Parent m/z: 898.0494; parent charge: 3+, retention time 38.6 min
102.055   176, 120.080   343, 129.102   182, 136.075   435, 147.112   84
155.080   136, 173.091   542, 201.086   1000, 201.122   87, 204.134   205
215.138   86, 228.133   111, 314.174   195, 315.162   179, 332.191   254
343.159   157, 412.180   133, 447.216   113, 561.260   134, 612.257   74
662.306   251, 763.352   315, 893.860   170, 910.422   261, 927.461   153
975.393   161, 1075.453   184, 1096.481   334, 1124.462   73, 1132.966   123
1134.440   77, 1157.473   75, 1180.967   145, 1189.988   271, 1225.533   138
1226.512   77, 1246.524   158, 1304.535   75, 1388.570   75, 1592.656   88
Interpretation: no confident match
Observed mass: 2691.126 Da

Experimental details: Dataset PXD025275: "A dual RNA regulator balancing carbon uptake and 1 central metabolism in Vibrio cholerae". The sample is from Vibrio cholerae O1 biovar El Tor str. N16961. Digestion enzyme: trypsin. Note that the data were acquired on Q Exactive Plus with HCD fragmentation.